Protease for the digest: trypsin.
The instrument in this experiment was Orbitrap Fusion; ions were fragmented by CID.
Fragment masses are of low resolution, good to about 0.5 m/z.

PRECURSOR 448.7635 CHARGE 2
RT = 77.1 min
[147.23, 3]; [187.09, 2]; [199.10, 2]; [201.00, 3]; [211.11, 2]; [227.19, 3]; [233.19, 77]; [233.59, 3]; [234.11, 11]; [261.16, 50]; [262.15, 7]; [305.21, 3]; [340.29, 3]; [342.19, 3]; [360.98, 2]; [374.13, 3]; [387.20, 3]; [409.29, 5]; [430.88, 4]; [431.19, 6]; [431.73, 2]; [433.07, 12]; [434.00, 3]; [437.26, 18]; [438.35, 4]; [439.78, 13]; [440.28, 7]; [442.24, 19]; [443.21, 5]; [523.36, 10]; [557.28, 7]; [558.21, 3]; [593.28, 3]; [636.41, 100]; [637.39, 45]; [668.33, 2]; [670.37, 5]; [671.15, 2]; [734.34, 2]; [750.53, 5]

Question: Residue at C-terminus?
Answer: Lysine (K).

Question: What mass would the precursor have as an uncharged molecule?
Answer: Multiplying (m/z − 1.00728) by 2 gives a neutral mass of 895.512 Da.

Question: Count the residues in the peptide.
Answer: Number of residues: 7.

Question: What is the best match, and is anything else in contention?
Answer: FILNYVK
How sure: 90%

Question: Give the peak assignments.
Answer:
147.23 y1
409.29 y3
523.36 y4
636.41 y5
261.16 b2
750.53 b6
233.19 a2
439.78 precursor-H2O²⁺
637.39 y5 M+1